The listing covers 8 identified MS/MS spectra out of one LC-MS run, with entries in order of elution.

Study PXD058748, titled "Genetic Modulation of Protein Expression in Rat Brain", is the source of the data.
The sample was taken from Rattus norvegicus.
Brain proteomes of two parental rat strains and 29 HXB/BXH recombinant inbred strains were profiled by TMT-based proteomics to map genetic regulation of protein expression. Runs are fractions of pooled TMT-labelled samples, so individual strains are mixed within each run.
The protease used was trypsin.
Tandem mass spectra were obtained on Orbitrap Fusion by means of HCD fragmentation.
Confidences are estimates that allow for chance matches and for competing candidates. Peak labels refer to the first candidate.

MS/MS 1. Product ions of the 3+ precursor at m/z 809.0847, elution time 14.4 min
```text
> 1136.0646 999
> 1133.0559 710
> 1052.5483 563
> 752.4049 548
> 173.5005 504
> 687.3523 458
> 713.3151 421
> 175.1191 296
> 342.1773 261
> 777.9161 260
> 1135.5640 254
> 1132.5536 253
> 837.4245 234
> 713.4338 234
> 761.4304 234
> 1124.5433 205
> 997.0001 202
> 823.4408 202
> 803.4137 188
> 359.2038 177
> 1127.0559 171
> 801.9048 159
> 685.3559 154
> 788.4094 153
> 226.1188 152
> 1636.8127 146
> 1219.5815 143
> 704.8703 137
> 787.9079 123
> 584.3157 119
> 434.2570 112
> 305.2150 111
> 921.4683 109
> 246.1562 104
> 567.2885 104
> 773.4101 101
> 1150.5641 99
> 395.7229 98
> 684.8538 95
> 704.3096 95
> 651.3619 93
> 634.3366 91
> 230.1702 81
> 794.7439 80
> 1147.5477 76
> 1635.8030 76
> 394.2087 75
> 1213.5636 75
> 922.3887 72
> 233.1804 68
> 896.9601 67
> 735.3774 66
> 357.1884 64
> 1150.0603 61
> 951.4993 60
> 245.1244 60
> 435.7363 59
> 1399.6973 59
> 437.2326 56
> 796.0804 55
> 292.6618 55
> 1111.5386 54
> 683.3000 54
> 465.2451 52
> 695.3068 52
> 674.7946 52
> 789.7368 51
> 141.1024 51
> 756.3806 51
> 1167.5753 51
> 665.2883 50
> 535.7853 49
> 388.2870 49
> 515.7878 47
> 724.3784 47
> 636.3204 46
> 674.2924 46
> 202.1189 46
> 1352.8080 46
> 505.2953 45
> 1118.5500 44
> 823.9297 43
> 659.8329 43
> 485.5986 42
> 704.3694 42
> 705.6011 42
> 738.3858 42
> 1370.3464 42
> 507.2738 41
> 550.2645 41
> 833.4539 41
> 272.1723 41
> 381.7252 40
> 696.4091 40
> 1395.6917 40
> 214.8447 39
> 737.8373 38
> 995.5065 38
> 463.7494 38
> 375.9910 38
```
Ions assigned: 175.12 [y1 +R], 359.20 [y3 +PS], 584.32 [y5 +PQ], 292.66 [y5^2+], 752.40 [y7 +PA], 823.44 [y8 +A], 951.50 [y9 +Q], 1052.55 [y10 +T], 1167.58 [y11 +D], 1635.80 [y17], 434.26 [b1 +[+304.2071]-E], 505.30 [b2 +A], 634.34 [b3 +E], 395.72 [b4^2+ +R], 687.35 [b11^2+], 801.90 [b13^2+ +TQ], 837.42 [b14^2+ +A], 921.47 [b16^2+ +PA], 245.12 [y2-17], 342.18 [y3-17], 567.29 [y5-17], 735.38 [y7-17], 773.41 [b4-17], 435.74 [b5-17^2+], 803.41 [parent-17^3+], 357.19 [int(AER)], 394.21 [int(PAPQ)], 305.22 [cleaved tag], 1636.81 [y17 iso1]
Suggested sequence: [+304.2071]-EAERPAAGTADTQAPAPQPSR, probability 0.99

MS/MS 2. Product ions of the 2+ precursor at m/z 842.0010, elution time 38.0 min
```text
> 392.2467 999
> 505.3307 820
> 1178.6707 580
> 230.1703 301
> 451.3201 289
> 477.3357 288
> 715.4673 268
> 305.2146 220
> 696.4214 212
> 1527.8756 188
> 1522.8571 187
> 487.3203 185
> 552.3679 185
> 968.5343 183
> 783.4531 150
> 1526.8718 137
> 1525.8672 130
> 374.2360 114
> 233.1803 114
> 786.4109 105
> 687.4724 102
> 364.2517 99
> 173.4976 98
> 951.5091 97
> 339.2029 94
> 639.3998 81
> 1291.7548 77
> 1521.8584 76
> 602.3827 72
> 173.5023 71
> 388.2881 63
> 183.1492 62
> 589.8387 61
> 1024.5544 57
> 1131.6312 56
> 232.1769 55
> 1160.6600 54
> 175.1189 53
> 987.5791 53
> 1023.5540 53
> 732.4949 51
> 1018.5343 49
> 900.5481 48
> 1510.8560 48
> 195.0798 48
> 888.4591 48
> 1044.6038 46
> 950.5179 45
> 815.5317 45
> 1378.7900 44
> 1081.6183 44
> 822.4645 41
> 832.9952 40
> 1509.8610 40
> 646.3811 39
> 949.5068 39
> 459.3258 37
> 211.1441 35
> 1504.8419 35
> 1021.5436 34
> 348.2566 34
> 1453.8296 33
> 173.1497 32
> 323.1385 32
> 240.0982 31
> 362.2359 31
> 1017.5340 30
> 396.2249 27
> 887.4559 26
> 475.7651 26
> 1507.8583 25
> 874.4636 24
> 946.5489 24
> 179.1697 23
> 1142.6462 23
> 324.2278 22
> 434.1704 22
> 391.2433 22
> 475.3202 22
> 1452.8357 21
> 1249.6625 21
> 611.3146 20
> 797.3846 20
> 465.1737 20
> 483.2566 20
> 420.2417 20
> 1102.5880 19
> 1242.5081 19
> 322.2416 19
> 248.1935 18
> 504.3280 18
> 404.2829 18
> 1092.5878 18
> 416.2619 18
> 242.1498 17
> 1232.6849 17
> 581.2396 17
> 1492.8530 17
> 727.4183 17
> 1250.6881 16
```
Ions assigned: 451.32 [y1 +K[+304.2071]], 552.37 [y2 +T], 639.40 [y3 +S], 696.42 [y4 +G], 783.45 [y5 +S], 968.53 [y7 +QG], 1081.62 [y8 +L], 1178.67 [y9 +P], 589.84 [y9^2+], 1291.75 [y10 +L], 646.38 [y10^2+], 392.25 [b1 +[+304.2071]-S], 505.33 [b2 +L], 602.38 [b3 +P], 715.47 [b4 +L], 900.55 [b6 +QG], 987.58 [b7 +S], 1044.60 [b8 +G], 1131.63 [b9 +S], 1232.68 [b10 +T], 822.46 [y6-18], 950.52 [y7-18], 951.51 [y7-17], 475.77 [y7-18^2+], 1160.66 [y9-18], 487.32 [b2-18], 364.25 [a1], 477.34 [a2], 687.47 [a4], 833.00 [parent-18^2+], 183.15 [int(LP-28)], 211.14 [int(LP)], 242.15 [int(LQ)], 324.23 [int(LPL)], 339.20 [int(PLQ)], 396.22 [int(PLQG)], 483.26 [int(PLQGS)], 305.21 [cleaved tag]
Suggested sequence: [+304.2071]-SLPLQGSGSTK[+304.2071], probability 0.99

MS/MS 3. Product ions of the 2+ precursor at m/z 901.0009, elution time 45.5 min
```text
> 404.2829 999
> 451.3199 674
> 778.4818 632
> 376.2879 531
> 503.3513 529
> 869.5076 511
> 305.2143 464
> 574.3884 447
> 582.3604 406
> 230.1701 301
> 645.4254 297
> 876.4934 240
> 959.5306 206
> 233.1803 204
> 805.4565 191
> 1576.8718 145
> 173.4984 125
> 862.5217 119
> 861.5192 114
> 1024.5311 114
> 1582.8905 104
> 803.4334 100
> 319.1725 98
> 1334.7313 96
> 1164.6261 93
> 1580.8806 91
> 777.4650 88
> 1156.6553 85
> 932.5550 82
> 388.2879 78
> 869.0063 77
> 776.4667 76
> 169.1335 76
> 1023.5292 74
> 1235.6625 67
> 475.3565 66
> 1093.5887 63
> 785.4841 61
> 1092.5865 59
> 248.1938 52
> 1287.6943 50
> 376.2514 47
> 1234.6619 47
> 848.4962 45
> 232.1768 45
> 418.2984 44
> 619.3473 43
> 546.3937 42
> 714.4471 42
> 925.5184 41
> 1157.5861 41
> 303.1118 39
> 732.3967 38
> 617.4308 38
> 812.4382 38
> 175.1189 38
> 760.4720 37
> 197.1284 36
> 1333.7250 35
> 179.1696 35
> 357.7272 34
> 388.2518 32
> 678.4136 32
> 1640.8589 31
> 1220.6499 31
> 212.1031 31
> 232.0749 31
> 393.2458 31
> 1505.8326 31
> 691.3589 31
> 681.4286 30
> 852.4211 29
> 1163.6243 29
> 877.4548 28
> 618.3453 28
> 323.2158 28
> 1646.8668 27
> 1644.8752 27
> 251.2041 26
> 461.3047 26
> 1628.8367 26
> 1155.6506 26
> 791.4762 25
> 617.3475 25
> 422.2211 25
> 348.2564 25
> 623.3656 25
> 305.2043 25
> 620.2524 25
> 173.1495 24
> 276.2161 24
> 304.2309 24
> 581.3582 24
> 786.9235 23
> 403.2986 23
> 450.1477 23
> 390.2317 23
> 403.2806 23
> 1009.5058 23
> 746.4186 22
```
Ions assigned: 451.32 [y1 +K[+304.2071]], 582.36 [y2 +M], 681.43 [y3 +V], 778.48 [y4 +P], 925.52 [y5 +M[+15.9949]], 404.28 [b1 +[+304.2071]-V], 503.35 [b2 +V], 574.39 [b3 +A], 645.43 [b4 +A], 805.46 [b5 +C[+57.0215]], 876.49 [b6 +A], 1023.53 [b7 +M[+15.9949]], 760.47 [y4-18], 861.52 [y5-64], 932.56 [y6-64], 1092.59 [y7-64], 1163.62 [y8-64], 1234.66 [y9-64], 1333.73 [y10-64], 959.53 [b7-64], 1155.65 [b9-64], 376.29 [a1], 475.36 [a2], 546.39 [a3], 617.43 [a4], 777.47 [a5], 848.50 [a6], 869.01 [parent-64^2+], 169.13 [int(PV-28)], 197.13 [int(PV)], 232.07 [int(AC[+57.0215])], 303.11 [int(AAC[+57.0215])], 450.15 [int(AC[+57.0215]AM[+15.9949])], 305.21 [cleaved tag], 862.52 [y5-64 iso1], 1093.59 [y7-64 iso1], 1235.66 [y9-64 iso1]
Suggested sequence: [+304.2071]-VVAAC[+57.0215]AM[+15.9949]PVMK[+304.2071], probability 0.99

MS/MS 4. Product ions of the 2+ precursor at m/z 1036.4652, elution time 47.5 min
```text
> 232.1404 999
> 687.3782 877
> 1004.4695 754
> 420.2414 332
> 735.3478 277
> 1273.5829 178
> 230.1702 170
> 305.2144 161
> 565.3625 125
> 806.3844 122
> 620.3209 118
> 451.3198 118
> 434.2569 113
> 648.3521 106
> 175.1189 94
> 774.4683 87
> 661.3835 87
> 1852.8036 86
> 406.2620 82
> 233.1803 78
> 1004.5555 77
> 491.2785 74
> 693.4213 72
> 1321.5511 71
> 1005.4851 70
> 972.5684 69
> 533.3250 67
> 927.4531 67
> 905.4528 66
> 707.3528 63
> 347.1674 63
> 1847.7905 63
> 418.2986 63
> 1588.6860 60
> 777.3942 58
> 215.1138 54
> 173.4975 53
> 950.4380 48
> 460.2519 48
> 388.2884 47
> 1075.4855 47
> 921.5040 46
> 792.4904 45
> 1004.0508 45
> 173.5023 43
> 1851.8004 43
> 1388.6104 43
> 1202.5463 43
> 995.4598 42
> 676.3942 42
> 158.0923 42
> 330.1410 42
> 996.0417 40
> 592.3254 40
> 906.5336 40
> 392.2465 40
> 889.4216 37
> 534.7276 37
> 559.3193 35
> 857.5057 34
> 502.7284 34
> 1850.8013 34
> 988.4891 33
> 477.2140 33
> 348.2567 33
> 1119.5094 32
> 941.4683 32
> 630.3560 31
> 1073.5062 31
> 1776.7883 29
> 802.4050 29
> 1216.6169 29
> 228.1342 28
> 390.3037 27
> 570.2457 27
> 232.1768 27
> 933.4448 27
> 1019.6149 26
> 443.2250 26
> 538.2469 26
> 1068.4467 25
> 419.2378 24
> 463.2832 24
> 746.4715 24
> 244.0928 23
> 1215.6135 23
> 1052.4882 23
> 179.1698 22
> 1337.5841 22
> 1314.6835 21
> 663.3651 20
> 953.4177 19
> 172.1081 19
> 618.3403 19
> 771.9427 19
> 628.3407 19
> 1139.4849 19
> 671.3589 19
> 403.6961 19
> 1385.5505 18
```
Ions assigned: 175.12 [y1 +R], 232.14 [y2 +G], 347.17 [y3 +D], 460.25 [y4 +L], 559.32 [y5 +V], 630.36 [y6 +A], 687.38 [y7 +G], 802.41 [y8 +D], 933.44 [y9 +M], 1119.51 [y11 +DA], 1337.58 [y13 +AM[+15.9949]], 420.24 [b1 +[+304.2071]-D], 491.28 [b2 +A], 620.32 [b3 +E], 735.35 [b4 +D], 806.38 [b5 +A], 953.42 [b6 +M[+15.9949]], 1068.45 [b7 +D], 1139.48 [b8 +A], 1385.55 [b10 +MD], 158.09 [y1-17], 215.11 [y2-17], 330.14 [y3-17], 443.23 [y4-17], 1202.55 [y12-64], 1273.58 [y13-64], 1388.61 [y14-64], 1588.69 [y16-64], 889.42 [b6-64], 1075.49 [b8-64], 1321.55 [b10-64], 1776.79 [b15-64], 392.25 [a1], 463.28 [a2], 592.33 [a3], 707.35 [a4], 1004.47 [parent-64^2+], 228.13 [int(GAV)], 244.09 [int(DGA)], 305.21 [cleaved tag]
Suggested sequence: [+304.2071]-DAEDAM[+15.9949]DAMDGAVLDGR, probability 0.99
Probable second peptide in the scan: [+304.2071]-EVDEQM[+15.9949]LNVQNK[+304.2071], charge 2, m/z 1036.05; its peaks: 451.32 [y1], 533.33 [b2], 565.36 [y2], 648.35 [b3], 693.42 [y3], 777.39 [b4], 792.49 [y4], 905.45 [b5], 906.53 [y5], 1019.61 [y6], 1052.49 [b6]

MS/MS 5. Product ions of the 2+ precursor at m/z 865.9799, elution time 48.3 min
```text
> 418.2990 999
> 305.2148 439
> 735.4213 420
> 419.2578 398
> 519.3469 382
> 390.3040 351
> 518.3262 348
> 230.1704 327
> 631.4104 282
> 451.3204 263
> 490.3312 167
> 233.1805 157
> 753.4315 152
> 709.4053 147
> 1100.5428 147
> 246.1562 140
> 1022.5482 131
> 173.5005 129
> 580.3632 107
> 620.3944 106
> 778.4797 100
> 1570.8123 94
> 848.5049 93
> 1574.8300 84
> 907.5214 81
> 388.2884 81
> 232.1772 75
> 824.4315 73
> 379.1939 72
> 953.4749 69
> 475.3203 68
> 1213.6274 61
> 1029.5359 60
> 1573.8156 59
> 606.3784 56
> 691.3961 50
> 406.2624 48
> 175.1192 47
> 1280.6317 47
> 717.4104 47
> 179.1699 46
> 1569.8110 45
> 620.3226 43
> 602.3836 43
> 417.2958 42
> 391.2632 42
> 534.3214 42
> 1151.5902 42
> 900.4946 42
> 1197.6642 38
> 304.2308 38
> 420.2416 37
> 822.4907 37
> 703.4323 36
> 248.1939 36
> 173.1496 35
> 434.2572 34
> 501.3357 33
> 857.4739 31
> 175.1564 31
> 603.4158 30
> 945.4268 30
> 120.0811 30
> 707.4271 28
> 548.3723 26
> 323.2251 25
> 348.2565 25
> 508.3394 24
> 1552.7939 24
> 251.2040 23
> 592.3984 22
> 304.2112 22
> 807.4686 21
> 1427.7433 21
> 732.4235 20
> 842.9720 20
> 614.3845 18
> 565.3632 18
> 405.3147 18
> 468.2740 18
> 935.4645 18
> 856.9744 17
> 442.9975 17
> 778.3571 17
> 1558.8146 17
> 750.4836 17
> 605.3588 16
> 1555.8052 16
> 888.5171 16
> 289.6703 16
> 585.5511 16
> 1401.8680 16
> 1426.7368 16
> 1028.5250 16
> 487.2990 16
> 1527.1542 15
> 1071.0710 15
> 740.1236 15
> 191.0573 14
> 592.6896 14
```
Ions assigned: 451.32 [y1 +K[+304.2071]], 580.36 [y2 +E], 709.41 [y3 +E], 824.43 [y4 +D], 953.47 [y5 +E], 1100.54 [y6 +F], 1213.63 [y7 +I], 419.26 [b1 +[+304.2071]-N], 518.33 [b2 +V], 631.41 [b3 +I], 778.48 [b4 +F], 907.52 [b5 +E], 1022.55 [b6 +D], 1151.59 [b7 +E], 1280.63 [b8 +E], 691.40 [y3-18], 935.46 [y5-18], 614.38 [b3-17], 391.26 [a1], 490.33 [a2], 603.42 [a3], 750.48 [a4], 856.97 [parent-18^2+], 120.08 [immonium F], 305.21 [cleaved tag], 857.47 [parent-18^2+ iso1]
Suggested sequence: [+304.2071]-NVIFEDEEK[+304.2071], probability 0.99

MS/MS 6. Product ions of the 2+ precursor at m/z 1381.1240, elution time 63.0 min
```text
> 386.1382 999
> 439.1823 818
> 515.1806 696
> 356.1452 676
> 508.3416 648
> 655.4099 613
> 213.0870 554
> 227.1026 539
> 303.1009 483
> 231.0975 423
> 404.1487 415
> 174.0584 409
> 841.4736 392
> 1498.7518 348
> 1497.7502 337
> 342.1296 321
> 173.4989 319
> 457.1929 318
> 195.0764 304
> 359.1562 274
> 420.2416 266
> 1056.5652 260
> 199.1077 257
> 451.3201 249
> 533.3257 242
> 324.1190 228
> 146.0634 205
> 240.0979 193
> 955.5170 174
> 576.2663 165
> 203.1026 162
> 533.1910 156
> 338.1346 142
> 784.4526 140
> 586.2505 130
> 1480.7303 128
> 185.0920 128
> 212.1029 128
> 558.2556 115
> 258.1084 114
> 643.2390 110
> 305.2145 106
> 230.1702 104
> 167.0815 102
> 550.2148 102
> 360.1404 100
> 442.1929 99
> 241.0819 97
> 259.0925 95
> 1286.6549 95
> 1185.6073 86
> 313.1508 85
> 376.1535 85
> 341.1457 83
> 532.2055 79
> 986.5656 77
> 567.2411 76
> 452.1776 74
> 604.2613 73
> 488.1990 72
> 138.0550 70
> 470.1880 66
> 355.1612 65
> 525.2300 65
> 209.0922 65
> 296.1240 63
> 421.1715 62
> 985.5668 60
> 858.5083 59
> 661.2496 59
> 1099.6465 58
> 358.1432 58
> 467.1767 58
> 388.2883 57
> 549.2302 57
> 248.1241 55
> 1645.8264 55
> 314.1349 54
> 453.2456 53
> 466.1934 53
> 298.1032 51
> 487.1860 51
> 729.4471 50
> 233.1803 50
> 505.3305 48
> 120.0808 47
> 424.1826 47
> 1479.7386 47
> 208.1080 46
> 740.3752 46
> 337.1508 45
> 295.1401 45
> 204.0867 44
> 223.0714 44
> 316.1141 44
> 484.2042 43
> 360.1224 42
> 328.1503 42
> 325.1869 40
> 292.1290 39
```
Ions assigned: 451.32 [y1 +K[+304.2071]], 508.34 [y2 +G], 655.41 [y3 +F], 784.45 [y4 +E], 841.47 [y5 +G], 955.52 [y6 +N], 1056.57 [y7 +T], 1185.61 [y8 +E], 1286.65 [y9 +T], 1497.75 [y11 +PN], 174.06 [b1 +[+42.0106]-M], 303.10 [b2 +E], 404.15 [b3 +T], 533.19 [b4 +E], 661.25 [b5 +Q], 1479.74 [y11-18], 1480.73 [y11-17], 740.38 [y11-18^2+], 386.14 [b3-18], 515.18 [b4-18], 643.24 [b5-18], 146.06 [a1], 376.15 [a3], 295.14 [int(PNT-18)], 313.15 [int(PNT)], 337.15 [int(EQP-18)], 338.13 [int(PEE-18)], 341.15 [int(TEQ-18)], 342.13 [int(ETE-18)], 355.16 [int(EQP)], 356.15 [int(PEE)], 359.16 [int(TEQ)], 360.14 [int(ETE)], 442.19 [int(PNTE)], 457.19 [int(PEET)], 484.20 [int(EQPE)], 488.20 [int(ETEQ)], 604.26 [int(PEETF)], 120.08 [immonium F], 305.21 [cleaved tag], 1498.75 [y11 iso1]
Suggested sequence: [+42.0106]-METEQPEETFPNTETNGEFGK[+304.2071], probability 0.99

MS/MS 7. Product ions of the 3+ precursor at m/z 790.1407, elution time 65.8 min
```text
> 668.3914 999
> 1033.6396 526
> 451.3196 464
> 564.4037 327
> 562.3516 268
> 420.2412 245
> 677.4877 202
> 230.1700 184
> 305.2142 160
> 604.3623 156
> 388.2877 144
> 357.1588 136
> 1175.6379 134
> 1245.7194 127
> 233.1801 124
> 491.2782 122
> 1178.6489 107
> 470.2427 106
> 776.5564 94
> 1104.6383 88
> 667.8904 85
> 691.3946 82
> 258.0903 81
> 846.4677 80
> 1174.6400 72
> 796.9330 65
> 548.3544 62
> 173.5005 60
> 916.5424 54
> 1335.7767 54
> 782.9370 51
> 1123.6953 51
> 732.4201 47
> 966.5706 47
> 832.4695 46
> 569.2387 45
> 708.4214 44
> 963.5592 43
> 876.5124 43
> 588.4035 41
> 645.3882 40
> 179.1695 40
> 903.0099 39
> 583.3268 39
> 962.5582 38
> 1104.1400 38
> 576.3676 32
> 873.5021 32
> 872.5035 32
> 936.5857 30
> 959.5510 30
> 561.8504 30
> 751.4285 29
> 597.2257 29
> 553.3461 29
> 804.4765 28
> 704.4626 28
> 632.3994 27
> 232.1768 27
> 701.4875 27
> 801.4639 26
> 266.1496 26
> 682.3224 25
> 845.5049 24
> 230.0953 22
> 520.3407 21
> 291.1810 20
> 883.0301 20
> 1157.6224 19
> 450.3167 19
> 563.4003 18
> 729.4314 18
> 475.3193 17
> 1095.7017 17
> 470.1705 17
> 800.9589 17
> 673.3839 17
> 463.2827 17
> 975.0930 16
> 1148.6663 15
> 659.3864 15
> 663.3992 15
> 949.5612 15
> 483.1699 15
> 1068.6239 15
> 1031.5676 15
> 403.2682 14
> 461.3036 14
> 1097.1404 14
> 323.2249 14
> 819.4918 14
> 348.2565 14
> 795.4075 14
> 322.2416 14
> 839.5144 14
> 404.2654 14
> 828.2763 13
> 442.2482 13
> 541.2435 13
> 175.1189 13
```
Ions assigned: 451.32 [y1 +K[+304.2071]], 564.40 [y2 +L], 677.49 [y3 +I], 776.56 [y4 +V], 936.59 [y5 +C[+57.0215]], 1033.64 [y6 +P], 1148.67 [y7 +D], 1245.72 [y8 +P], 839.51 [y9^2+ +K[+304.2071]], 883.03 [y10^2+ +S], 975.09 [y12^2+ +AL], 420.24 [b1 +[+304.2071]-D], 491.28 [b2 +A], 604.36 [b3 +L], 691.39 [b4 +S], 1123.70 [b5 +K[+304.2071]], 562.35 [b5^2+], 1335.78 [b7 +PD], 668.39 [b7^2+], 796.93 [b9^2+ +PC[+57.0215]], 846.47 [b10^2+ +V], 903.01 [b11^2+ +I], 959.55 [b12^2+ +L], 966.57 [y12-17^2+], 673.38 [b4-18], 553.35 [b5-18^2+], 659.39 [b7-18^2+], 463.28 [a2], 576.37 [a3], 663.40 [a4], 1095.70 [a5], 230.10 [int(PC[+57.0215]-28)], 258.09 [int(PC[+57.0215])], 357.16 [int(PC[+57.0215]V)], 470.17 [int(PDPC[+57.0215])], 470.24 [int(PC[+57.0215]VI)], 520.34 [int(SK[+304.2071])], 569.24 [int(PDPC[+57.0215]V)], 583.33 [int(PC[+57.0215]VIL)], 645.39 [int(K[+304.2071]PD)], 682.32 [int(PDPC[+57.0215]VI)], 704.46 [int(ALSK[+304.2071])], 732.42 [int(SK[+304.2071]PD)], 305.21 [cleaved tag]
Suggested sequence: [+304.2071]-DALSK[+304.2071]PDPC[+57.0215]VILK[+304.2071], probability 0.99

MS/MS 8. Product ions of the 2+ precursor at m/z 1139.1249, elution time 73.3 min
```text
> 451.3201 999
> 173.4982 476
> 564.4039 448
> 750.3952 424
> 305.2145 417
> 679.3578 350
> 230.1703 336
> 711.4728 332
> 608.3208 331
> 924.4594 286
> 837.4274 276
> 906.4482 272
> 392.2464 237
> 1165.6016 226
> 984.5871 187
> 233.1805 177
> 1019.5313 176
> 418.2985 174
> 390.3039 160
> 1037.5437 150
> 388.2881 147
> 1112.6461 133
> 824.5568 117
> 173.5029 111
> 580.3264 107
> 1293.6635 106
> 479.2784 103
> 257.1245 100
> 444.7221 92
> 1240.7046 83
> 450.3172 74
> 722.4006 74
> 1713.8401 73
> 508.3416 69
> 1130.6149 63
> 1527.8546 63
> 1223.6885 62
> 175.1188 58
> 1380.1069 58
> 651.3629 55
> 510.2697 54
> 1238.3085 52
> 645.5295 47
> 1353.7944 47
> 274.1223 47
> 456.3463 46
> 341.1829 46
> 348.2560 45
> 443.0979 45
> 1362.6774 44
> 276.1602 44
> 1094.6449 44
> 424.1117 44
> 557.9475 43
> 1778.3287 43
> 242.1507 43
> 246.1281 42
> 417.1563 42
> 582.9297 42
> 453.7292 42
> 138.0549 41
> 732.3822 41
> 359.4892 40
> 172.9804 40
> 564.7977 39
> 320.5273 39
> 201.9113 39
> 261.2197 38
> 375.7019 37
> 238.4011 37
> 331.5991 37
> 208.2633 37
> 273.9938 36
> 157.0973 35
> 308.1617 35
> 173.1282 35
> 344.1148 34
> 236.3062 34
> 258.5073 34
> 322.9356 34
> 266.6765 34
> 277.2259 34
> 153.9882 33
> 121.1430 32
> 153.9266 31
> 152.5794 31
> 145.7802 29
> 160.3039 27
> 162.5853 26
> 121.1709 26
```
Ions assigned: 451.32 [y1 +K[+304.2071]], 564.40 [y2 +L], 711.47 [y3 +F], 824.56 [y4 +L], 984.59 [y5 +C[+57.0215]], 1112.65 [y6 +Q], 1240.70 [y7 +Q], 1353.79 [y8 +I], 1527.85 [y10 +SS], 392.25 [b1 +[+304.2071]-S], 479.28 [b2 +S], 608.32 [b3 +E], 679.36 [b4 +A], 750.40 [b5 +A], 837.43 [b6 +S], 924.46 [b7 +S], 1037.54 [b8 +I], 1165.60 [b9 +Q], 1293.66 [b10 +Q], 1713.84 [b13 +C[+57.0215]LF], 1223.69 [y7-17], 732.38 [b5-18], 906.45 [b7-18], 1019.53 [b8-18], 580.33 [a3], 651.36 [a4], 722.40 [a5], 1130.61 [parent-17^2+], 242.15 [int(IQ)], 246.13 [int(C[+57.0215]L-28)], 257.12 [int(QQ)], 274.12 [int(C[+57.0215]L)], 417.16 [int(QQC[+57.0215])], 305.21 [cleaved tag]
Suggested sequence: [+304.2071]-SSEAASSIQQC[+57.0215]LFLK[+304.2071], probability 0.99